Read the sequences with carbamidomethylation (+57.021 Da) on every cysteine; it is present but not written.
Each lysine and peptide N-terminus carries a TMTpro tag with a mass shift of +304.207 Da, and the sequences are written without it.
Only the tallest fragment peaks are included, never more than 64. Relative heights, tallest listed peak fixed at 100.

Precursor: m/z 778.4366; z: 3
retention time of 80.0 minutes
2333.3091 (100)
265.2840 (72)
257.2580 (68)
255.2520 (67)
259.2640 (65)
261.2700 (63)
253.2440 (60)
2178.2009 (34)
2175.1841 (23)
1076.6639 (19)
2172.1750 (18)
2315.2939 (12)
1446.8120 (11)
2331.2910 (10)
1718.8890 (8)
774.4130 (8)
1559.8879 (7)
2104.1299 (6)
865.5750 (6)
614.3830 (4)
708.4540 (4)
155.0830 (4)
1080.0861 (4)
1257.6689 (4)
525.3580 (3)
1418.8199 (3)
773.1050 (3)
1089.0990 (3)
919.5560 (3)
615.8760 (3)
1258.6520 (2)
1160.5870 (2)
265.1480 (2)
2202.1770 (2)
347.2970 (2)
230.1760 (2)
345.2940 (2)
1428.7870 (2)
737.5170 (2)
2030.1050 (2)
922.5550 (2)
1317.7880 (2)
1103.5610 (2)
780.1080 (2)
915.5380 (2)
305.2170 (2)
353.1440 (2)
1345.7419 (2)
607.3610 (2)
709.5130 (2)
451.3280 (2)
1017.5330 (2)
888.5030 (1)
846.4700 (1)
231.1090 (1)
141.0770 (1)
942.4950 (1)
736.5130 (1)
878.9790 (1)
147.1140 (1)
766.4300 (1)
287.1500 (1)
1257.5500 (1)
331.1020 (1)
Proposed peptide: KQPNPGSELCYK 0.90
Formula: C85[13C]21H172N20[15N]6O29S | Precursor error: -6.5 ppm | Cleavages seen: 10 of 11 | Protein match: Tubulin tyrosine ligase-like family, member 12 (Ttll12, G3HXU0) | Residues: 100-111 | Species: Cricetulus griseus
Identified fragments:
2333.3091 → prec
1076.6639 → b_4
1446.8120 → b_8
774.4130 → y_3
1559.8879 → b_9
865.5750 → b_2
614.3830 → y_2
1257.6689 → y_8
1418.8199 → a_8
615.8760 → b_6^2
1160.5870 → y_7
1428.7870 → b_8-18
737.5170 → b_1
1317.7880 → b_7
1103.5610 → y_6
305.2170 → tag ion
607.3610 → b_6-17^2
709.5130 → a_1
451.3280 → y_1

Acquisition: The sample derives from Cricetulus griseus. Recorded for this sample: run type: fraction series; strain: CHO-K1 GS; material: cells; extract: tryptic peptides, high pH reversed-phase fraction; fraction: fraction 3. Digestion protease: trypsin. MS/MS acquired on timsTOF Pro.